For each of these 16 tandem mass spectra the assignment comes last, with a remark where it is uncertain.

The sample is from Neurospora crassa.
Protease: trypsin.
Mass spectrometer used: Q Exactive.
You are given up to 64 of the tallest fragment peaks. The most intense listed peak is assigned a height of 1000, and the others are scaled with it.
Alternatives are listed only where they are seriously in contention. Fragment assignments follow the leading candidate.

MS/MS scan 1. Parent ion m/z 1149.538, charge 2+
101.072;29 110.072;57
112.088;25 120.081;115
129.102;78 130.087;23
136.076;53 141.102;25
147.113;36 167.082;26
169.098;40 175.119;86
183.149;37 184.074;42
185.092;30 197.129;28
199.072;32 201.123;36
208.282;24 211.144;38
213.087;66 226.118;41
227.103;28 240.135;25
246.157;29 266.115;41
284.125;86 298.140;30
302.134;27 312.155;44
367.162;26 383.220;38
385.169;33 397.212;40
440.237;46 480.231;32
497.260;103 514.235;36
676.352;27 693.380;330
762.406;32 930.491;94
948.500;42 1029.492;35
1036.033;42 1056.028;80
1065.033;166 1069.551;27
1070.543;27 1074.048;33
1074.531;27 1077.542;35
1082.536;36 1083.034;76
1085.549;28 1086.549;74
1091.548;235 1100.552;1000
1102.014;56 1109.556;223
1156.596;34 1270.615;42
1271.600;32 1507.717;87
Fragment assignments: 110.072 immonium H, 112.088 immonium R-NH3, 120.081 immonium F, 136.076 immonium Y, 141.102 int(PA-CO), 169.098 int(PA), 197.129 int(PV), 199.072 b2-H2O, 201.123 int(TV), 246.157 y2, 298.140 b3-H2O, 383.220 y3, 385.169 b4-H2O, 440.237 y4, 480.231 y5-NH3, 497.260 y5, 676.352 y7-NH3, 693.380 y7, 762.406 y8-H3PO4, 930.491 y10-H3PO4, 1036.033 y20-H3PO4^2+, 1056.028 b20-H3PO4^2+, 1100.552 precursor-H3PO4^2+, 1270.615 b11, 1271.600 y12, 1507.717 b14-H3PO4
Match: ESVSFYNTVSRPAS[Phospho]PVGGHRA (highly likely, 95%)
Intensity explained: 55%
Protein's organism: Neurospora crassa
Precursor neutral mass: 2297.061 Da

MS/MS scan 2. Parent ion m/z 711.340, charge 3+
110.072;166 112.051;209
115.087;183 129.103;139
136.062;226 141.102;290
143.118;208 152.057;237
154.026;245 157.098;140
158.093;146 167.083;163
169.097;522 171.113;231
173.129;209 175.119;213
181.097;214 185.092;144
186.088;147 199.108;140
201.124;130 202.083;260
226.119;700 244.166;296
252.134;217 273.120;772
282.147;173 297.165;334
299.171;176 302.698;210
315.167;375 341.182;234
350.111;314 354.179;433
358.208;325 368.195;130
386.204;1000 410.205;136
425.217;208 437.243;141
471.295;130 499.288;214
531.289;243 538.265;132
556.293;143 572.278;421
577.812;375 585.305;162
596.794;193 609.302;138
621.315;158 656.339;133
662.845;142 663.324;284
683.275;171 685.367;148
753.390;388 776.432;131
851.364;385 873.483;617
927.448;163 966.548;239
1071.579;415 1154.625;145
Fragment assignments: 129.103 y1-H2O, 157.098 y3-H3PO4^2+, 173.129 a2, 201.124 b2, 226.119 int(PAG), 244.166 y2, 273.120 int(SNA), 282.147 int(PSP), 299.171 int(NAI), 315.167 b3, 354.179 int(PQQ), 358.208 a4, 368.195 b4-H2O, 386.204 b4, 410.205 int(PSPQ), 425.217 int(PQQA), 471.295 a5, 499.288 b5, 538.265 int(PSPQQ), 585.305 y6-H3PO4, 609.302 int(PSPQQA), 656.339 y7-H3PO4, 683.275 y6, 753.390 y8-H3PO4, 851.364 y8, 927.448 y10-H3PO4
Match: ISNAIPSPQQASSPAGSQS[Phospho]PK (highly likely, 95%)
Intensity explained: 45%
Protein's organism: Neurospora crassa
Precursor neutral mass: 2130.998 Da

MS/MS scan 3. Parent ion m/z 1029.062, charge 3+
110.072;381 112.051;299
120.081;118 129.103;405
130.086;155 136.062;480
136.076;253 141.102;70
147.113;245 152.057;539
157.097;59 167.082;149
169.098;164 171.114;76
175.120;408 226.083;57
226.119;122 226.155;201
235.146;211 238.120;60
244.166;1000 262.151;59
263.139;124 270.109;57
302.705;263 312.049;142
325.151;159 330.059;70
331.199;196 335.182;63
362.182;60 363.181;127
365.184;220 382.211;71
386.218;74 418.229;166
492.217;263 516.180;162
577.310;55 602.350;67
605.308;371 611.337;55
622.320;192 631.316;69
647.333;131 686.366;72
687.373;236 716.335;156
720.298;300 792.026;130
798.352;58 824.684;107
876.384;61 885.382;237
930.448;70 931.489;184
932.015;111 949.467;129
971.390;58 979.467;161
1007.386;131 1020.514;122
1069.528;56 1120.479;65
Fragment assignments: 110.072 immonium H, 129.103 y1-H2O, 130.086 y1-NH3, 136.076 immonium Y, 147.113 y1, 157.097 y3-H2O^2+, 226.119 int(PGA), 226.155 y2-H2O, 244.166 y2, 270.109 b3, 331.199 y3, 363.181 int(PGAH), 418.229 y4, 516.180 b5, 602.350 y6, 605.308 int(PGAHEL), 716.335 y13-H3PO4^2+, 949.467 y9-H3PO4, 1007.386 b10, 1120.479 b11
Match: [Gln->pyro-Glu]-QGTMDPGAHELPGS[Phospho]DTEDHYS[Phospho]DAISSPK (about even, 60%) or [Gln->pyro-Glu]-QGTMDPGAHELPGSDT[Phospho]EDHYS[Phospho]DAISSPK (less likely, 20%)
The site of the modification is ambiguous.
Precursor neutral mass: 3084.164 Da

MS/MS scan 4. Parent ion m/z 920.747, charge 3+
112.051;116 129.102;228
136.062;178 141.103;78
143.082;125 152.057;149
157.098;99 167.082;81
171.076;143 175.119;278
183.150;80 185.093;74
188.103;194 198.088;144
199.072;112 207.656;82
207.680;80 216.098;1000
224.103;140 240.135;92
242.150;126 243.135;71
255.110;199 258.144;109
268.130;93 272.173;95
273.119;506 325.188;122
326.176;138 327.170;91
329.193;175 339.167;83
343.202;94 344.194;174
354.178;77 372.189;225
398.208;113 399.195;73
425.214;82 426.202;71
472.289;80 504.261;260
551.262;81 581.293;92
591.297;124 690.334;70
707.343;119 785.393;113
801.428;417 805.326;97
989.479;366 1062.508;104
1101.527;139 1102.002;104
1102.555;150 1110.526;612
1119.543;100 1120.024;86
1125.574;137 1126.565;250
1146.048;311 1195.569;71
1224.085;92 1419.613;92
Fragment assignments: 129.102 int(GV-CO), 143.082 int(AA), 157.098 int(GV), 167.082 int(PS-H2O), 175.119 y1, 185.093 int(PS), 188.103 a2, 198.088 b2-H2O, 199.072 b2-NH3, 216.098 b2, 240.135 int(TGV-H2O), 255.110 b3-H2O, 258.144 int(TGV), 273.119 b3, 325.188 int(GVAP), 344.194 a4, 354.178 b4-H2O, 372.189 b4, 425.214 b5-H2O, 426.202 b5-NH3, 504.261 y4, 591.297 y5, 801.428 y7, 1110.526 y21-H3PO4^2+, 1146.048 y22-H3PO4^2+, 1195.569 y23-H3PO4^2+, 1224.085 y24-H3PO4^2+
Match: NTGVAPSSASQYSRDEAAS[Phospho]PLSPTMR (more likely than not, 80%)
Precursor neutral mass: 2759.219 Da

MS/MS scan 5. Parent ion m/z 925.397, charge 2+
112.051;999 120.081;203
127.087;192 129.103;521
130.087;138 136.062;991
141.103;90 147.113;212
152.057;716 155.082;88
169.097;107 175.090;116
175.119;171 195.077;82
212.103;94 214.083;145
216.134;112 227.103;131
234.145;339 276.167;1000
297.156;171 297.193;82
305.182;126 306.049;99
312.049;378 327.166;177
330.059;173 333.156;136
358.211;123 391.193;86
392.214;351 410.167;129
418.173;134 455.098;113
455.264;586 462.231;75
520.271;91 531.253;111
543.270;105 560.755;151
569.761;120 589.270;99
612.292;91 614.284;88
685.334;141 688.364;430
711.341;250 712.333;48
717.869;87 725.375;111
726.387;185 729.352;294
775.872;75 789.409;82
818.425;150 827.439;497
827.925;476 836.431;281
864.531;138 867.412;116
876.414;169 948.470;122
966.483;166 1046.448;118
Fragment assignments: 129.103 y1-H2O, 130.087 y1-NH3, 147.113 y1, 175.090 a2, 216.134 y2-H2O, 234.145 y2, 305.182 y3, 392.214 y4, 520.271 y5, 543.270 b5, 612.292 b6-H3PO4, 688.364 y7, 725.375 b7-H3PO4, 789.409 y8, 876.414 precursor-H3PO4^2+
Match: AMPSRS[Phospho]LS[Phospho]ATPAQSASK (more likely than not, 75%) or AMPSRS[Phospho]LSAT[Phospho]PAQSASK (less likely, 10%) or AMPS[Phospho]RSLS[Phospho]ATPAQSASK (less likely, 5%)
The site of the modification is ambiguous.
Protein's organism: Neurospora crassa
Precursor neutral mass: 1848.779 Da

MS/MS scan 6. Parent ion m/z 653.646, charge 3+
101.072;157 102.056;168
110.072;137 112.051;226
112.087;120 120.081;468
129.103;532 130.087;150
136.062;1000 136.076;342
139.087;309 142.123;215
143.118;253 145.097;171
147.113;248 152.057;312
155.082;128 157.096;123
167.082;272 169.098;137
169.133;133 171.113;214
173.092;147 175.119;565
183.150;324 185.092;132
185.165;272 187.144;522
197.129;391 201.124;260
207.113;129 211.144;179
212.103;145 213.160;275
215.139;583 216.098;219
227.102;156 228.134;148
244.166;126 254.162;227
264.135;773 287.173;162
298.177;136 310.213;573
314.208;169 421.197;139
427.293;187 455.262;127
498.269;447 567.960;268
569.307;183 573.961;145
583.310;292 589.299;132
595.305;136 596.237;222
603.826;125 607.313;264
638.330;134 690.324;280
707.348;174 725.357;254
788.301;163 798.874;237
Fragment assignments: 129.103 y1-H2O, 130.087 y1-NH3, 147.113 y1, 187.144 a2, 197.129 b2-H2O, 201.124 y2-NH3, 215.139 b2, 287.173 y3-H3PO4, 298.177 int(SPL), 310.213 b3-H2O, 314.208 int(TLV), 427.293 b4, 498.269 y5-H3PO4, 569.307 y6-H3PO4, 596.237 y5
Match: LTLVVTNSPLS[Phospho]SAPNS[Phospho]AK (less likely, 35%) or LTLVVTNS[Phospho]PLSSAPNS[Phospho]AK (less likely, 30%) or LTLVVTNSPLSS[Phospho]APNS[Phospho]AK (less likely, 20%)
The site of the modification is ambiguous.
Protein's organism: Neurospora crassa
Precursor neutral mass: 1957.916 Da

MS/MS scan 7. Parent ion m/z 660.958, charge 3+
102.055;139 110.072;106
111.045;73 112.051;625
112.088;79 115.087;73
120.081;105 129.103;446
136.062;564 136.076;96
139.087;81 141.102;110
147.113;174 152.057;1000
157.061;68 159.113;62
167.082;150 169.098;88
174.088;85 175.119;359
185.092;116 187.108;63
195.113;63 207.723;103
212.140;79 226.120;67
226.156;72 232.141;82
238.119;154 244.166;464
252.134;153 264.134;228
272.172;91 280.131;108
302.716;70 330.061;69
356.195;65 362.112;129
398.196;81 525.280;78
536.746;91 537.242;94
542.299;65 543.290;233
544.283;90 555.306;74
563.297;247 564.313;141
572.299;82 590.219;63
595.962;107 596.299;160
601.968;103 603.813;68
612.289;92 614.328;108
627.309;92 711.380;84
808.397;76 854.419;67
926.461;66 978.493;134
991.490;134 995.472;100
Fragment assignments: 120.081 immonium F, 129.103 y1-H2O, 147.113 y1, 174.088 a2, 187.108 y2-NH3, 356.195 y7^2+, 536.746 y10^2+, 543.290 y5, 614.328 y6, 711.380 y7
Match: NSPFSM[Oxidation]ASAPPS[Phospho]PAPQNGK (more likely than not, 65%) or NS[Phospho]PFSM[Oxidation]ASAPPSPAPQNGK (less likely, 15%) or NSPFSM[Oxidation]AS[Phospho]APPSPAPQNGK (less likely, 5%)
The site of the modification is ambiguous.
Protein's organism: Neurospora crassa
Precursor neutral mass: 1979.852 Da

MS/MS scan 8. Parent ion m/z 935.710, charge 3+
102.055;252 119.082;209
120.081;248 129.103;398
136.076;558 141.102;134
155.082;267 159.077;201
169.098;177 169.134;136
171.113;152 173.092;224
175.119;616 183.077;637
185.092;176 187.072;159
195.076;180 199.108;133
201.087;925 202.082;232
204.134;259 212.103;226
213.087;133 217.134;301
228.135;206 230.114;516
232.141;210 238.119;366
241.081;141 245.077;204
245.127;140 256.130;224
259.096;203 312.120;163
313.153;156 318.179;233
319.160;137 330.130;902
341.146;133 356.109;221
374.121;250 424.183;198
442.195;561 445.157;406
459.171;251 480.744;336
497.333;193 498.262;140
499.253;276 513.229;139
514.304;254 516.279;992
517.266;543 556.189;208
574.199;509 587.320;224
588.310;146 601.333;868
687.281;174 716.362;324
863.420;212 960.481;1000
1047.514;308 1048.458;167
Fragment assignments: 102.055 a1, 129.103 y1-H2O, 136.076 immonium Y, 173.092 a2, 183.077 b2-H2O, 201.087 b2, 204.134 y2, 312.120 b3-H2O, 313.153 int(PTN), 318.179 y3, 330.130 b3, 356.109 int(EED-H2O), 374.121 int(EED), 445.157 int(AEED), 459.171 b4, 498.262 y5-H2O, 499.253 y5-NH3, 516.279 y5, 556.189 b5-H2O, 574.199 b5, 587.320 y6, 687.281 b6
Match: [Acetyl]-SAEEDLIDYSDDELNNDS[Phospho]AAPTNGK (more likely than not, 80%) or [Acetyl]-SAEEDLIDYS[Phospho]DDELNNDSAAPTNGK (less likely, 5%) or [Acetyl]-SAEEDLIDY[Phospho]SDDELNNDSAAPTNGK (less likely, 5%)
The site of the modification is ambiguous.
Protein's organism: Neurospora crassa
Precursor neutral mass: 2804.108 Da

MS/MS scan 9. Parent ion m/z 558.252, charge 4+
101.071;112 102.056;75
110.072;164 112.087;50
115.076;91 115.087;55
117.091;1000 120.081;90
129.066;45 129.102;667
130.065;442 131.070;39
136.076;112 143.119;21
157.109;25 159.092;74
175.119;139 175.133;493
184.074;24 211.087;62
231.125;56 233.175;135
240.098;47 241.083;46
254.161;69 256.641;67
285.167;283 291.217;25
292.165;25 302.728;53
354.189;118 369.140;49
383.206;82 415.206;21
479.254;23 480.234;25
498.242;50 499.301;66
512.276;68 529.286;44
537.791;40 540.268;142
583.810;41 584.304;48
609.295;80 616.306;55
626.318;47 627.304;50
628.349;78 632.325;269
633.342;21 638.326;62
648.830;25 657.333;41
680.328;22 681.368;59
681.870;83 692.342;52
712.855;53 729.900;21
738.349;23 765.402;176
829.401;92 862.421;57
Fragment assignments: 101.071 immonium Q, 102.056 immonium E, 110.072 immonium H, 112.087 immonium R-NH3, 136.076 immonium Y, 157.109 y1-H2O, 159.092 immonium W, 175.119 y1, 285.167 b2, 354.189 b3-H3PO4, 383.206 y6-CH4SO^2+, 415.206 y6^2+, 479.254 y7^2+, 499.301 y4-CH4SO, 540.268 b4-H3PO4, 616.306 y9-NH3^2+, 627.304 b5-H3PO4, 680.328 y10-H2O^2+, 692.342 y5, 765.402 y6-CH4SO, 829.401 y6
Match: RQS[Phospho]WSQEQYKHEM[Oxidation]QLR (highly likely, 90%) or RQSWS[Phospho]QEQYKHEM[Oxidation]QLR (less likely, 5%)
The site of the modification is ambiguous.
Intensity explained: 29%
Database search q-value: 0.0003
Protein's organism: Neurospora crassa
Precursor neutral mass: 2228.979 Da

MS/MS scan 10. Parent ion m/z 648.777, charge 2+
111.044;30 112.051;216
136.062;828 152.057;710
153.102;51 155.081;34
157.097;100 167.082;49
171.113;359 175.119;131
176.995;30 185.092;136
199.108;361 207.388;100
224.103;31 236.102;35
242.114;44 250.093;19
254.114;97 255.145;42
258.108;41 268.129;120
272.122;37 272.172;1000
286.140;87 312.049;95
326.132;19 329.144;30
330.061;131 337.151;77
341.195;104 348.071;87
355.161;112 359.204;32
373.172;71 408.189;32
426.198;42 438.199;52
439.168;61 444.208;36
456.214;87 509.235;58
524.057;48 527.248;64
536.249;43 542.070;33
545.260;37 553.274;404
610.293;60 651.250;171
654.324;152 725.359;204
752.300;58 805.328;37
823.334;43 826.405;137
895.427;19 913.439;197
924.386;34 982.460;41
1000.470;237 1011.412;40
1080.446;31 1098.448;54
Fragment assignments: 157.097 int(PS-CO), 167.082 int(PS-H2O), 171.113 a2, 175.119 y1, 185.092 int(PS), 199.108 b2, 254.114 int(PSS-H2O), 255.145 y2-NH3, 268.129 b3-H2O, 272.122 int(PSS), 272.172 y2, 286.140 b3, 341.195 y3-H3PO4, 355.161 b4-H2O, 373.172 b4, 439.168 y3, 444.208 int(PSSTA), 456.214 b5-H2O, 527.248 b6-H2O, 545.260 b6, 553.274 y5-H3PO4, 651.250 y5, 654.324 y6-H3PO4, 752.300 y6, 805.328 y7-H2O, 823.334 y7, 826.405 y8-H3PO4, 913.439 y9-H3PO4, 924.386 y8, 1000.470 y10-H3PO4, 1011.412 y9, 1080.446 y10-H2O, 1098.448 y10
Match: TPSSTATPDS[Phospho]PR (almost certain, 99%)
Intensity explained: 59%
Protein's organism: Neurospora crassa
Precursor neutral mass: 1295.539 Da

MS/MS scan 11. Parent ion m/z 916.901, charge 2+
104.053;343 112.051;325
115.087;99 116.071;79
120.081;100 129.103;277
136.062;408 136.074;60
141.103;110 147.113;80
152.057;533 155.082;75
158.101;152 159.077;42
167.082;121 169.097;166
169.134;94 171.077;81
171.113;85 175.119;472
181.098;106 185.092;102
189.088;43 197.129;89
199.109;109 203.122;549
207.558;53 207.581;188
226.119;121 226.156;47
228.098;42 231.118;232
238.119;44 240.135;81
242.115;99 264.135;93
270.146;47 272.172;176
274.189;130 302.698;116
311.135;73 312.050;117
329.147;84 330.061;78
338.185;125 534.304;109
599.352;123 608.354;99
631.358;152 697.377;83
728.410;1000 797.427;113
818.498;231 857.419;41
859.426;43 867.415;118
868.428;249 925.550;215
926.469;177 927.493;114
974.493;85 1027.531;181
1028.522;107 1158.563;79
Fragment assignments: 104.053 immonium M, 136.074 immonium Y, 175.119 y1, 203.122 a2, 231.118 b2, 338.185 y2, 534.304 y4, 631.358 y5, 728.410 y6, 797.427 y7-H3PO4, 926.469 y8-H3PO4, 1027.531 y9-H3PO4, 1158.563 y10-H3PO4
Match: MVSTGTMTES[Phospho]PPPVYR (almost certain, 98%)
Intensity explained: 36%
Protein's organism: Neurospora crassa
Precursor neutral mass: 1831.787 Da

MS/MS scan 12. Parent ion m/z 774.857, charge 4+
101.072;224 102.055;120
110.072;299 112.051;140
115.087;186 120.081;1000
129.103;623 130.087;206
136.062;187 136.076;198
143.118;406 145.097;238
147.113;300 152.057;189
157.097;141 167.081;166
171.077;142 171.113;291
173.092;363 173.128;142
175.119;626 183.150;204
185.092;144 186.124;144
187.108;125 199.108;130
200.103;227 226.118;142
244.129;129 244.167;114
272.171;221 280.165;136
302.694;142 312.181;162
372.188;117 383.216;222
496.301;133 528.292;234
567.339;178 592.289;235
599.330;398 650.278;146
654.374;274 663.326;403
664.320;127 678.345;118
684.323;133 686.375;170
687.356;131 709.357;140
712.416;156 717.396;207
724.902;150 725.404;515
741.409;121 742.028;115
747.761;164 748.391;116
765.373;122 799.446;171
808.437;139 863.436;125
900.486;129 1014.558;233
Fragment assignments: 101.072 immonium Q, 110.072 immonium H, 120.081 immonium F, 145.097 a2, 173.092 b2, 175.119 y1, 226.118 b3-H2O, 244.129 b3, 312.181 y2, 372.188 b4, 383.216 y3, 496.301 y4, 567.339 y5, 654.374 y6, 684.323 y13^2+, 725.404 y7
Match: TAAQFSVSPSTFQS[Phospho]PISSSSFM[Oxidation]ASALAHR (less likely, 35%) or TAAQFSVS[Phospho]PSTFQSPISSSSFM[Oxidation]ASALAHR (less likely, 30%) or TAAQFS[Phospho]VSPSTFQSPISSSSFM[Oxidation]ASALAHR (less likely, 15%) or TAAQFSVSPS[Phospho]TFQSPISSSSFM[Oxidation]ASALAHR (less likely, 5%)
The site of the modification is ambiguous.
Protein's organism: Neurospora crassa
Precursor neutral mass: 3095.399 Da

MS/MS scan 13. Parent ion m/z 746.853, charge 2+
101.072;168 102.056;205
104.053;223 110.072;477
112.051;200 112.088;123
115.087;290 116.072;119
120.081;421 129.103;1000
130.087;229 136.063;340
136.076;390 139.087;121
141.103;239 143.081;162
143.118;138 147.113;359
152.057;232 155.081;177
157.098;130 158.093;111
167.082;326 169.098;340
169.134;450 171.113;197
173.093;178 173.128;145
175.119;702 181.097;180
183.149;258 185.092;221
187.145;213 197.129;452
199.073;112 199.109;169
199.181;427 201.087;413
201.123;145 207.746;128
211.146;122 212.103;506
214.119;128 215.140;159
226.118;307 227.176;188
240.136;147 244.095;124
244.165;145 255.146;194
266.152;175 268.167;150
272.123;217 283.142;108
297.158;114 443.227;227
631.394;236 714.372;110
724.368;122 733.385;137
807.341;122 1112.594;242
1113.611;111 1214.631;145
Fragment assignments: 101.072 immonium Q, 102.056 immonium E, 112.088 immonium R-NH3, 158.093 y1-NH3, 175.119 y1, 226.118 b2-H2O, 297.158 b3-H2O, 443.227 b4
Match: KDAQGEQASASASSR (about even, 60%)
Precursor neutral mass: 1491.691 Da

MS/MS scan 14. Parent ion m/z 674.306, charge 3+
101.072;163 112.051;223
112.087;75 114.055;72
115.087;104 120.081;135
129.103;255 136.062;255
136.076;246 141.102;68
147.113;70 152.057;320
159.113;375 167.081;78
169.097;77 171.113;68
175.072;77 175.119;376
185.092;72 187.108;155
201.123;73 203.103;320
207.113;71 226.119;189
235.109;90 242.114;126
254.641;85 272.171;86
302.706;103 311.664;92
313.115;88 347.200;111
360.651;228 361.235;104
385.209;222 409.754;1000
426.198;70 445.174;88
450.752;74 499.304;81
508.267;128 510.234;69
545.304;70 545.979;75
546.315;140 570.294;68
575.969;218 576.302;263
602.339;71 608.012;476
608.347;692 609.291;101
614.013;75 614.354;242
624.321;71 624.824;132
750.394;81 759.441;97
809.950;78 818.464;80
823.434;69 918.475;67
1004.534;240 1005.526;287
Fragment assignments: no assignments
Match: no reliable match
Precursor neutral mass: 2019.896 Da

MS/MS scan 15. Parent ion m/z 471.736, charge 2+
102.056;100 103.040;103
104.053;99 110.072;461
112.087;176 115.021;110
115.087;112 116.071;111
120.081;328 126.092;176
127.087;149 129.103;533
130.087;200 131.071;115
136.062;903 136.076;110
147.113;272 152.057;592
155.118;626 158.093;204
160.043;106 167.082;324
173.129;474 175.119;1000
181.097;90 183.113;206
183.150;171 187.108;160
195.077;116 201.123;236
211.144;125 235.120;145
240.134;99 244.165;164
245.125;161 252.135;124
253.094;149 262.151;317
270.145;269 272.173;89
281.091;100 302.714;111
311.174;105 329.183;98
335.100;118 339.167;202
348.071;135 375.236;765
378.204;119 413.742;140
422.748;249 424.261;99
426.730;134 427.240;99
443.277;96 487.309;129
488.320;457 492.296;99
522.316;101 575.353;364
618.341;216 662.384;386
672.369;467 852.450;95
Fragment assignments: no assignments
Match: unidentified
Precursor neutral mass: 941.457 Da

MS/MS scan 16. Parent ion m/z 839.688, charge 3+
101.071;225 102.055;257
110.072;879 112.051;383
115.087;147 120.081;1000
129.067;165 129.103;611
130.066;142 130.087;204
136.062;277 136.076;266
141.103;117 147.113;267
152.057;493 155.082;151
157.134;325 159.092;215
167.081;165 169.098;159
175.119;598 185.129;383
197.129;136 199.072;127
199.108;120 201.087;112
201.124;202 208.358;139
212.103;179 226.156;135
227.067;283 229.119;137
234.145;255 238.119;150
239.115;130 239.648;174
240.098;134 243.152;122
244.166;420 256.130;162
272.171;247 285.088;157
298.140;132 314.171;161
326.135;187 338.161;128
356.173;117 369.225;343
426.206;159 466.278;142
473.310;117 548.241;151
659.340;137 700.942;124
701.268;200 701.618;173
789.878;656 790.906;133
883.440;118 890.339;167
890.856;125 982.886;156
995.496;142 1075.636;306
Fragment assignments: no assignments
Match: unknown
Precursor neutral mass: 2516.042 Da